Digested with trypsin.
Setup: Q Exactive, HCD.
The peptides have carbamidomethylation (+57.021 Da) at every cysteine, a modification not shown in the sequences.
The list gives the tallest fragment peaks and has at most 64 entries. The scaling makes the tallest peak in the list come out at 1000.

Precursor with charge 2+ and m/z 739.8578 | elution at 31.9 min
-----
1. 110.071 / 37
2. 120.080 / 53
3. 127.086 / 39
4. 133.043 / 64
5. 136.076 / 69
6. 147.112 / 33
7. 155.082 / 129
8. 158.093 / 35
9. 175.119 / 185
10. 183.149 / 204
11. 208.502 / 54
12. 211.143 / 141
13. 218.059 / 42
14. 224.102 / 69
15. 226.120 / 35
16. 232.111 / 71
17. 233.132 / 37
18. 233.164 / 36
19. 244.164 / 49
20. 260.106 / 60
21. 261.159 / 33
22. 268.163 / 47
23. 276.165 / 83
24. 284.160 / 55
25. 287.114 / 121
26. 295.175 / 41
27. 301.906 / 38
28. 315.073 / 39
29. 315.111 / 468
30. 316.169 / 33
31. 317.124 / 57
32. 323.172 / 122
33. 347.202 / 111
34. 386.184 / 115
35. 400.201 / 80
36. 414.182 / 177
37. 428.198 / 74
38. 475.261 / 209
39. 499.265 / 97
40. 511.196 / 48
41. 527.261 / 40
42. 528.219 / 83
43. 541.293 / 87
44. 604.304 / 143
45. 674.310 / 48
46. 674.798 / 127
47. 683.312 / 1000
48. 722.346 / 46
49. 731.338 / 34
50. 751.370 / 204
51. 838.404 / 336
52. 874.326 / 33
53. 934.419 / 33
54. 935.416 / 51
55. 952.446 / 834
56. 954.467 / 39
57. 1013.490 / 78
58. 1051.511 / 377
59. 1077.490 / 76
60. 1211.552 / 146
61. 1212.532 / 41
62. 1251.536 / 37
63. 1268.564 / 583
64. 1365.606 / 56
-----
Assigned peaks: 683.312 -> y12²⁺, 952.446 -> y8, 1268.564 -> y11, 315.111 -> int. PGC, 1051.511 -> y9, 838.404 -> y7, 475.261 -> y4, 751.370 -> y6, 183.149 -> a2, 175.119 -> y1, 414.182 -> int. PGCV, 1211.552 -> y10, 604.304 -> y5, 211.143 -> b2, 155.082 -> int. PG, 674.798 -> y12-NH3²⁺, 347.202 -> y3, 499.265 -> a5, 528.219 -> int. PGCVN, 276.165 -> y2, 400.201 -> a4, 428.198 -> b4, 232.111 -> int. CV-CO, 133.043 -> C(cam) immonium, 260.106 -> int. CV, 317.124 -> int. GCV, 1365.606 -> y12, 120.080 -> F immonium, 935.416 -> y8-NH3, 674.310 -> y12-H2O²⁺, 268.163 -> b3, 218.059 -> int. GC, 527.261 -> b5, 127.086 -> int. PG-CO, 1251.536 -> y11-NH3, 158.093 -> y1-NH3, 731.338 -> parent-NH3²⁺
Proposed sequence: LPGCVNSFEQATR (0.99)
Modifications: only the fixed ones; Monoisotopic mass: 1477.6984 Da; Cleavages seen: 12 of 12; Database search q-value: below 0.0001; Precursor neutral mass: 1477.701 Da; Order taken from the database: none